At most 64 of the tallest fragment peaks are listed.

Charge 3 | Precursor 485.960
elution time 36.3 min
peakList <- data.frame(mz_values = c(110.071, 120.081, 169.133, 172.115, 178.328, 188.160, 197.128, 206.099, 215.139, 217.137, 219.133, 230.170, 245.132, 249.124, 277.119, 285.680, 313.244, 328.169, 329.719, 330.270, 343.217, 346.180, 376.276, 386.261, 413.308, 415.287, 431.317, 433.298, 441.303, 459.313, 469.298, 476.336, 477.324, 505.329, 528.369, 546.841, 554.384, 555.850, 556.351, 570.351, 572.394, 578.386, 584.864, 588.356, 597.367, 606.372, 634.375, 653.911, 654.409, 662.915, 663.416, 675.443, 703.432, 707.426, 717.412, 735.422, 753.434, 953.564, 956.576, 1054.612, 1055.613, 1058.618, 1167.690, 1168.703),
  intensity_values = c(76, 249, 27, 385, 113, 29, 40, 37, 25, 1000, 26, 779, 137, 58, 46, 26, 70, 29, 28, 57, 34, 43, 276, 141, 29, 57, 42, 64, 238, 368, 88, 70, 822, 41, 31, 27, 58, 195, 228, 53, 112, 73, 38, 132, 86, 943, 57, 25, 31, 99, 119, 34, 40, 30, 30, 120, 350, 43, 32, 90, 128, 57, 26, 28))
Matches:
  MLTK[TMT6plex]FETK[TMT6plex]	99%
Elemental formula: C61[13C]8H116N12[15N]2O17S
Matched intensity: 74%
Cleavages seen: 7 of 7
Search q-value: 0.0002
Observed mass: 1454.858 Da
Residues the ladder does not order: none
Annotated peaks: y1 +K[TMT6plex] (376.276), y2 +T (477.324), y3 +E (606.372), y4 +F (753.434), y5^2 +K[TMT6plex] (555.850), y7^2 +LT (662.915), b2 +ML (245.132), b3 +T (346.180), b4 +K[TMT6plex] (703.432), y2-H2O (459.313), y3-H2O (588.356), y4-H2O (735.422), y5-H2O^2 (546.841), y6-H2O^2 (597.367), y7-H2O^2 (653.911), y7-NH3^2 (654.409), b3-H2O (328.169), b4-H2O^2 (343.217), a2 (217.137), a4 (675.443), internal LT-H2O (197.128), internal LT (215.139), internal FE-CO (249.124), internal FE (277.119), internal LTK[TMT6plex]-H2O (554.384), internal LTK[TMT6plex] (572.394), internal K[TMT6plex]FE (634.375), Imm-F (120.081), tag ion (230.170), y5^2 iso1 (556.351), y7^2 iso1 (663.416)

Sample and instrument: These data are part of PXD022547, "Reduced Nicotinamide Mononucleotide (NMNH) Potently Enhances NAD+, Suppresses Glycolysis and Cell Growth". In terms of species, the sample is from Homo sapiens. Sample conditions: material: cultured cells. Protease used: trypsin. Acquisition details: instrument Orbitrap Fusion Lumos, fragmentation HCD.